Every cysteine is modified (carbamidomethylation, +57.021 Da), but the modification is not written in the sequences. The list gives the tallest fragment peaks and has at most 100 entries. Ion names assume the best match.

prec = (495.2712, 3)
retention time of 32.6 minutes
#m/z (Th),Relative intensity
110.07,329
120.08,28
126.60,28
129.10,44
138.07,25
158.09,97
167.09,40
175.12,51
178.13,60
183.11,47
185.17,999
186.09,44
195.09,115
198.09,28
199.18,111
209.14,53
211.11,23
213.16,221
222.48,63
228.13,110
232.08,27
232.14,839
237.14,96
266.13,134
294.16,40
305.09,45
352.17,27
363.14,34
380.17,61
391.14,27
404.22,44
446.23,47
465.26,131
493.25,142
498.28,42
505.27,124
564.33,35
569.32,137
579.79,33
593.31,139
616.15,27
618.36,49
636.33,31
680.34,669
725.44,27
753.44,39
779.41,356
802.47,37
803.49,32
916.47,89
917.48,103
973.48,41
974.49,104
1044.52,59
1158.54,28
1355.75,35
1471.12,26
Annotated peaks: {"y1+ +R": 175.12, "y2+ +G": 232.14, "y4+ +VD": 446.23, "y5+ +F": 593.31, "y6+ +S": 680.34, "y7+ +V": 779.41, "y8+ +H": 916.47, "y9+ +G": 973.48, "y10+ +A": 1044.52, "y11++ +N": 579.79, "y12++ +L": 636.33, "b2+ +VI": 213.16, "b11++": 569.32, "y1-NH3+": 158.09, "a2+": 185.17, "internal GH-CO": 167.09, "internal NA": 186.09, "internal GH": 195.09, "internal HV-CO": 209.14, "internal LN": 228.13, "internal HV": 237.14, "internal AGH": 266.13, "internal GHV": 294.16, "internal NAGH": 380.17, "imm. H": 110.07, "imm. F": 120.08, "y8+ iso1": 917.48}
Sequence: VILNAGHVSFVDGR, very high, 99%
Mods: none
Elemental formula: C66H106N20O19
Precursor error: -1.7 ppm
Cleavages seen: 12 of 13
Protein: AB hydrolase-1 domain-containing protein (SMACR_04114, A0A8S8ZHP4)
Protein positions: 268-281
Species: Sordaria macrospora
Measured neutral mass: 1482.792 Da
Order taken from the database: V1-I2
Probably co-isolated: RVNQAIALLTTGAR (3+), giving y4+ 404.22, y5+ 505.27, y6+ 618.36, b7+ 753.44

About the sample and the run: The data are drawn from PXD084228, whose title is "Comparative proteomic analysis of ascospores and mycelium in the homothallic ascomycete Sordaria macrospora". Origin (species): Sordaria macrospora. Conditions of this sample: genotype: wild type; medium: SWG medium. Digestion was done with trypsin. The instrument in this experiment was Q Exactive HF; ions were fragmented by HCD.